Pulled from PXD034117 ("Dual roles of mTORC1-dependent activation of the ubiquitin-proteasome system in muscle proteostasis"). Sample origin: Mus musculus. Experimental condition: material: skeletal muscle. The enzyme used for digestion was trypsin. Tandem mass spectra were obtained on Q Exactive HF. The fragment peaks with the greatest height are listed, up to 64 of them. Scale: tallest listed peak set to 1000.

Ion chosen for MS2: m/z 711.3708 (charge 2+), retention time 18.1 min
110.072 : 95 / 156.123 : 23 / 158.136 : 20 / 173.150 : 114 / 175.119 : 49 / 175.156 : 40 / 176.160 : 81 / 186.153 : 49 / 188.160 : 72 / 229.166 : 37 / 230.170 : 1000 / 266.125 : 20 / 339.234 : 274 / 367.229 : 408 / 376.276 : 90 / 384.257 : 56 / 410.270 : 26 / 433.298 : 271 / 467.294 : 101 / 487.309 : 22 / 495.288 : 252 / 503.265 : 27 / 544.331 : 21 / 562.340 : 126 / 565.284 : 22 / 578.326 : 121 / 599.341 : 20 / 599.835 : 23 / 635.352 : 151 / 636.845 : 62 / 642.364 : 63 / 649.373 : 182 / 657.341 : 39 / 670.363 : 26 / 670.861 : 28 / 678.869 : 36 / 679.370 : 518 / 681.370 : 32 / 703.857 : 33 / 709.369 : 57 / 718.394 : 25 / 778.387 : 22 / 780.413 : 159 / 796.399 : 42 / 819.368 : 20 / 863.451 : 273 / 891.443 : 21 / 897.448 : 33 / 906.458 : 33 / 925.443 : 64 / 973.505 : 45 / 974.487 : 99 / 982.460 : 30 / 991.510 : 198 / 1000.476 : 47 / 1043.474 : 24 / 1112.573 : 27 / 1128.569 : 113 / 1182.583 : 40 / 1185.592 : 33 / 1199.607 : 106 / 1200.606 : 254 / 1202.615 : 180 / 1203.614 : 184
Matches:
- [TMT6plex]-HQM[Oxidation]MSEGK[TMT6plex]: 75%
- [TMT6plex]-HQMM[Oxidation]SEGK[TMT6plex]: 25%
Same sequence; the site is what is uncertain.
From protein: Titin (Ttn, A2ASS6); Residues: 14746-14753
Fragment ions (first sequence): imm H at 110.072 | whole tag at 230.170 | a1 at 339.234 | b1 at 367.229 | y1 at 376.276 | y2 at 433.298 | a2 at 467.294 | b2 at 495.288 | y3-H2O at 544.331 | y3 at 562.340 | b3-CH4SO at 578.326 | y4 at 649.373 | precursor-CH4SO^2+ at 679.370 | b4-CH4SO at 709.369 | y5 at 780.413 | b5-CH4SO at 796.399 | y6-CH4SO at 863.451 | b6-CH4SO at 925.443 | b7-CH4SO at 982.460 | y7-CH4SO at 991.510